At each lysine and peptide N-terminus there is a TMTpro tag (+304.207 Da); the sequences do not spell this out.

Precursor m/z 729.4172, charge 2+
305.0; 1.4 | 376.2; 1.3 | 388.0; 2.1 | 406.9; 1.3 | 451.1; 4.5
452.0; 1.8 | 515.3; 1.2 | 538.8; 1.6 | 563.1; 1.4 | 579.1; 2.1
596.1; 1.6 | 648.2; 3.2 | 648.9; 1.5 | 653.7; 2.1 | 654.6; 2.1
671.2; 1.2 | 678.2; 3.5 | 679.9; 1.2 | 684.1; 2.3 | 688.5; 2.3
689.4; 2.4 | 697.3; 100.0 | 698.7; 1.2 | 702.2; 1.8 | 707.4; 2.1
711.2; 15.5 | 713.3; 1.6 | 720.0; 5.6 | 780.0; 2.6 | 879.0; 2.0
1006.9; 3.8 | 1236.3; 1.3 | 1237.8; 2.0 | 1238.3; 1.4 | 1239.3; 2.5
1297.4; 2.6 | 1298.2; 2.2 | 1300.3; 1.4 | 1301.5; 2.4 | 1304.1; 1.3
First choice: M[Oxidation]EAQVQK (probable, 90%)
Modified residues: oxidation on M1; Molecular formula: C50[13C]14H110N12[15N]4O19S; Precursor error: -0.4 ppm; Backbone bonds with an ion: 3 of 6; Measured neutral mass: 1456.820 Da; Stretches of unproven order: M1-Q4
Peak labels: 451.1 [y1] | 579.1 [y2] | 678.2 [y3] | 720.0 [p-H2O++] | 780.0 [b4]

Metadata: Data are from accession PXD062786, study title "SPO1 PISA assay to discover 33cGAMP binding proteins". In terms of species, the sample is from Bacillus phage SPO1. Conditions of this sample: material: phage-infected cell lysate; extract: soluble protein after heat treatment (PISA); multiplexed conditions: buffer control, 3′3′-cGAMP 200 µM, 3′3′-cGG 200 µM; heat gradient 48–58 °C. The digesting enzyme was trypsin. The spectra come from Orbitrap Eclipse, and fragmentation was by CID. Fragment tolerance: 0.5 m/z.